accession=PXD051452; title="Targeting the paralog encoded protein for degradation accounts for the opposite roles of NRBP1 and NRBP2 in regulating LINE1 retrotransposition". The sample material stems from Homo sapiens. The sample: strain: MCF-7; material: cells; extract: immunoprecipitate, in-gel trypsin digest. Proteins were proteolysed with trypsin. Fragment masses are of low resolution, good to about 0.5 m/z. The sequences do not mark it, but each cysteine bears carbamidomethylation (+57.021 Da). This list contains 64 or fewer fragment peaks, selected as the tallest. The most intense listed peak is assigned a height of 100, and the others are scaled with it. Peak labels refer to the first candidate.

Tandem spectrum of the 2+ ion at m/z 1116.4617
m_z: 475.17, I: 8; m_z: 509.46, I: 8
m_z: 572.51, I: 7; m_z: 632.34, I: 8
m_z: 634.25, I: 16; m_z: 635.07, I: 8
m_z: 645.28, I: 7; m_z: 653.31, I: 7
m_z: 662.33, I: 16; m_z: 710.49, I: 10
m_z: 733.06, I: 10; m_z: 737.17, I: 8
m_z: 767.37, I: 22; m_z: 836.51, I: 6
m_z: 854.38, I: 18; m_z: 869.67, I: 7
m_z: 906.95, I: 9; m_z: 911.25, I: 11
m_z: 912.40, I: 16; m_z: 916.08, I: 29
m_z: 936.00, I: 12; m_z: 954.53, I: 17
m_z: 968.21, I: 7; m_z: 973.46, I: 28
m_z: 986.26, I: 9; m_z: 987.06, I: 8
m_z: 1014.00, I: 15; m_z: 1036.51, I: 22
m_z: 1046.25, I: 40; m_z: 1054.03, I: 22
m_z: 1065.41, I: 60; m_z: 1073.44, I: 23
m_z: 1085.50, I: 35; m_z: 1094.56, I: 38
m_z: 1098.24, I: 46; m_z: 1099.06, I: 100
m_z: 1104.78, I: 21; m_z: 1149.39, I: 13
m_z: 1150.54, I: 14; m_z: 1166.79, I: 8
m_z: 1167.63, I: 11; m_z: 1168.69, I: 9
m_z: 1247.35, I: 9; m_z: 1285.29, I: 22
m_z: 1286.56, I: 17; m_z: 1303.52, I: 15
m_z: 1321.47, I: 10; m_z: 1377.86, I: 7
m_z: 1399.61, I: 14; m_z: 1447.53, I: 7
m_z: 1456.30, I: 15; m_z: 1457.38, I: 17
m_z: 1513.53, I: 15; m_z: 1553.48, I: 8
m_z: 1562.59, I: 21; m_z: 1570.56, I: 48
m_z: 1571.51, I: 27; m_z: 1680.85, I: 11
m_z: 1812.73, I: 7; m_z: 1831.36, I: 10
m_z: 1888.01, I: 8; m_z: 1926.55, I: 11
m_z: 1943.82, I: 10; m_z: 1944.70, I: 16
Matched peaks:
| m/z | ion |
|---|---|
| 653.31 | y_7 |
| 710.49 | y_8 |
| 767.37 | y_9 |
| 854.38 | y_10 |
| 911.25 | y_11 |
| 968.21 | y_12 |
| 1065.41 | y_13 |
| 1285.29 | y_15 |
| 1399.61 | y_16 |
| 1513.53 | y_18 |
| 1570.56 | y_19 |
| 916.08 | y_21^2+ |
| 1944.70 | y_23 |
| 1046.25 | y_24^2+ |
| 662.33 | b_6 |
| 1167.63 | b_12 |
| 1321.47 | b_14 |
| 1943.82 | b_22 |
| 836.51 | y_10-H2O |
| 1812.73 | y_21-H2O |
| 906.95 | y_21-H2O^2+ |
| 645.28 | b_6-NH3 |
| 1149.39 | b_12-H2O |
| 1247.35 | b_13-NH3 |
| 1303.52 | b_14-H2O |
| 1447.53 | b_16-H2O |
| 1562.59 | b_18-NH3 |
| 634.25 | a_6 |
| 1168.69 | b_12 M+1 |
| 1571.51 | y_19 M+1 |
Suggested sequence: (+26.02)-NM(+15.99)GGPYGGGNYGPGGSGGSGGYGGR
Estimated probability: 0.75
Other possibilities: something unlisted [0.25]